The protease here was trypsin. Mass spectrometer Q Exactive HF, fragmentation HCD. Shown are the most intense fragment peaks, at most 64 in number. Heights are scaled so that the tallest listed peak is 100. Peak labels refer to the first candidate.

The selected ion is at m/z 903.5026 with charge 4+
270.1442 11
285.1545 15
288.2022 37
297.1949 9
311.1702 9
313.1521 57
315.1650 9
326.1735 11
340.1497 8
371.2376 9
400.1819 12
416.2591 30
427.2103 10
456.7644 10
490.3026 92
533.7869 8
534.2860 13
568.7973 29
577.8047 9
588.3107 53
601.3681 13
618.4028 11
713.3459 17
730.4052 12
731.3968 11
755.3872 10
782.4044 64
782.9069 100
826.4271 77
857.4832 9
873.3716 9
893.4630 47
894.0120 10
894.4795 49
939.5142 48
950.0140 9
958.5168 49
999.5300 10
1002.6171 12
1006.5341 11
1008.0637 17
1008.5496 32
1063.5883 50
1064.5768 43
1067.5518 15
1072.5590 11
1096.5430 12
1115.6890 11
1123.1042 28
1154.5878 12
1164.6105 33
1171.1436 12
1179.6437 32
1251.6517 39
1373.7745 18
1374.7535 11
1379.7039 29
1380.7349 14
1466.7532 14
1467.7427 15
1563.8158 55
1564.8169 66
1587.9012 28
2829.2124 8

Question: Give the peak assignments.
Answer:
mz,ion
490.3026,y(4)
826.4271,b(8)
1063.5883,y(18)-H2O++
958.5168,y(16)++
939.5142,b(9)
1179.6437,y(20)++
568.7973,b(11)-H2O++
1587.9012,y(13)
1123.1042,y(19)++
1373.7745,y(11)
1008.0637,y(17)++
713.3459,b(7)
601.3681,y(5)-NH3
534.2860,b(10)++
1154.5878,b(11)
1171.1436,y(20)-NH3++
1002.6171,y(8)
1115.6890,y(9)
618.4028,y(5)
999.5300,y(17)-NH3++
894.0120,y(15)++
950.0140,y(16)-NH3++
857.4832,y(7)-NH3
315.1650,internal-QSV
577.8047,b(11)++

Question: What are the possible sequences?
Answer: APAKTEDLIQSVLTEVEAQTIEELKQQKPFVK
Certainty: secure
Close rivals: none in contention

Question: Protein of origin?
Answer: 1-phosphatidylinositol 4,5-bisphosphate phosphodiesterase (PLCB1, A0ABI7X739), residues 890 to 921.

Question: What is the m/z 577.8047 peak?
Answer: m/z 577.8047 is b(11)++: the first 11 residues (APAKTEDLIQS), charge 2+.

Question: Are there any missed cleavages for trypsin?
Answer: missed=2; after K4 and K25.